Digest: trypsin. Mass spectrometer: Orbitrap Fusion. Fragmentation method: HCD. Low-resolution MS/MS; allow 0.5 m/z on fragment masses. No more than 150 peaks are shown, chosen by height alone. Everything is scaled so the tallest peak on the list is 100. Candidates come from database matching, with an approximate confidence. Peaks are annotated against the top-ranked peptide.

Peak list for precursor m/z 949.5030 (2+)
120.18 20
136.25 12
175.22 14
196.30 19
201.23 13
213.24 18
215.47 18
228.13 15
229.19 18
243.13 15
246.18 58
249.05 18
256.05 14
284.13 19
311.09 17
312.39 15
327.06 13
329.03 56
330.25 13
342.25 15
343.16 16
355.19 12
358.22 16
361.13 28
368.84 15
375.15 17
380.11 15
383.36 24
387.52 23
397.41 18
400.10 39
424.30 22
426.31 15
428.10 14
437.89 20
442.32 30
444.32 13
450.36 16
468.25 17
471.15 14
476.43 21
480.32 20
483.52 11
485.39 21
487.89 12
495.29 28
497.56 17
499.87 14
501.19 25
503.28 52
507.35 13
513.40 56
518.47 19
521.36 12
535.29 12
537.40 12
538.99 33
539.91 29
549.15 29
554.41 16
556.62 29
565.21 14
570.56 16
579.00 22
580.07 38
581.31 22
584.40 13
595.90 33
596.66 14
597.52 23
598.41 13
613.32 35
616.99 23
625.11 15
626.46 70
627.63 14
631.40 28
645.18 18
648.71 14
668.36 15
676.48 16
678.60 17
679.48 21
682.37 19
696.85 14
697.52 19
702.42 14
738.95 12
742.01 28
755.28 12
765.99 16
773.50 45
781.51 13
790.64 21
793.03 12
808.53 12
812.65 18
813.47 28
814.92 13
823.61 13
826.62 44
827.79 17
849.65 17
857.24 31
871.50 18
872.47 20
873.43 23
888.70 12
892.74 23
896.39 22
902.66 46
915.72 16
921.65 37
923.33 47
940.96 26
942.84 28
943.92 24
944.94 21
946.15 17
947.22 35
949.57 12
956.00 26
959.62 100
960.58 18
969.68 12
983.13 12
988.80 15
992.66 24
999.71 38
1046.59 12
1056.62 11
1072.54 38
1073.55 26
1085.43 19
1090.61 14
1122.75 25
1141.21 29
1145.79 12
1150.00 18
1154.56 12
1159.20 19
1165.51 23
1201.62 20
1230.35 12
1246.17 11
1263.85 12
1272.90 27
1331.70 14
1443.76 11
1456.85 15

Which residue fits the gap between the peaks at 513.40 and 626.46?
For a gap of 113.06, the match is leucine or isoleucine (L/I), with residue mass 113.08.

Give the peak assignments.
175.22 y1 +R; 246.18 y2 +A; 361.13 y3 +D; 503.28 y5 +AA; 631.40 y6 +Q; 702.42 y7 +A; 773.50 y8 +A; 902.66 y9 +E; 959.62 y10 +G; 1072.54 y11 +I; 1201.62 y12 +E; 1456.85 y15 +ALA; 442.32 b5; 513.40 b6 +A; 626.46 b7 +L; 697.52 b8 +A; 826.62 b9 +E; 424.30 b5-H2O; 495.29 b6-H2O; 679.48 b8-H2O; 808.53 b9-H2O; 921.65 b10-H2O; 485.39 a6 or y5-H2O; 627.63 b7 isotope; 827.79 b9 isotope; 960.58 y10 isotope; 1073.55 y11 isotope

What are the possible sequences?
SGLLAALAEIGEAAQAADAR, probability 0.95